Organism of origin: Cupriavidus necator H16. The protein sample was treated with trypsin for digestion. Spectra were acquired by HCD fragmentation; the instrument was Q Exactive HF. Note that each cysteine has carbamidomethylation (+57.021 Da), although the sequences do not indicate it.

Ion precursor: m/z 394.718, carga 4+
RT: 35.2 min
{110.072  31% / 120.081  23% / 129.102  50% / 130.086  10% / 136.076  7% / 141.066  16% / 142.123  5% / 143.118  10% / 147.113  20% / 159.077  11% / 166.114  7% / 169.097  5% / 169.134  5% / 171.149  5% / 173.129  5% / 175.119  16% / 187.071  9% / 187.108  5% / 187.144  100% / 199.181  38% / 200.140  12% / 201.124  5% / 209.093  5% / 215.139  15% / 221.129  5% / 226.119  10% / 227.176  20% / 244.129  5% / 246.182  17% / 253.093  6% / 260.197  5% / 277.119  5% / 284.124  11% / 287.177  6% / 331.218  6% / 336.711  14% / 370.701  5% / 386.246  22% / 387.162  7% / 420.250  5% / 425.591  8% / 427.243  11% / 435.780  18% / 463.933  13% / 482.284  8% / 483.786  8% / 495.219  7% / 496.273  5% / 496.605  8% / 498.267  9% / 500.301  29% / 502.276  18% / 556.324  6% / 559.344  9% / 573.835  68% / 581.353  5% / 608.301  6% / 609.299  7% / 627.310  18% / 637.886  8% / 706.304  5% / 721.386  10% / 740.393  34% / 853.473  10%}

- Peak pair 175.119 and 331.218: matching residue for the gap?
  The gap amounts to 156.099; the matching residue is arginine (R) at residue mass 156.101.

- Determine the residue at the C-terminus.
  R = arginine.

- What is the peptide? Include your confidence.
  ADDKFEVVVLERR [confident]

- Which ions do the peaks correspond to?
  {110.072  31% none / 120.081  23% imm. F / 129.102  50% none / 130.086  10% none / 136.076  7% none / 141.066  16% none / 142.123  5% none / 143.118  10% none / 147.113  20% none / 159.077  11% a2 / 166.114  7% y2²⁺ / 169.097  5% none / 169.134  5% none / 171.149  5% none / 173.129  5% none / 175.119  16% y1 / 187.071  9% b2 / 187.108  5% none / 187.144  100% none / 199.181  38% none / 200.140  12% none / 201.124  5% none / 209.093  5% none / 215.139  15% none / 221.129  5% none / 226.119  10% none / 227.176  20% none / 244.129  5% none / 246.182  17% none / 253.093  6% none / 260.197  5% none / 277.119  5% none / 284.124  11% none / 287.177  6% y4²⁺ / 331.218  6% y2 / 336.711  14% y5²⁺ / 370.701  5% none / 386.246  22% y6²⁺ / 387.162  7% none / 420.250  5% none / 425.591  8% y10³⁺ / 427.243  11% none / 435.780  18% y7²⁺ / 463.933  13% y11³⁺ / 482.284  8% none / 483.786  8% none / 495.219  7% none / 496.273  5% none / 496.605  8% none / 498.267  9% none / 500.301  29% y8²⁺ / 502.276  18% y12³⁺ / 556.324  6% y4-NH3 / 559.344  9% none / 573.835  68% y9²⁺ / 581.353  5% none / 608.301  6% none / 609.299  7% none / 627.310  18% none / 637.886  8% y10²⁺ / 706.304  5% b6 / 721.386  10% none / 740.393  34% none / 853.473  10% none}

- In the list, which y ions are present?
  y1, y2, y4, y5, y6, y7, y8, y9, y10, y11 and y12.

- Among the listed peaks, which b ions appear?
  b2 and b6.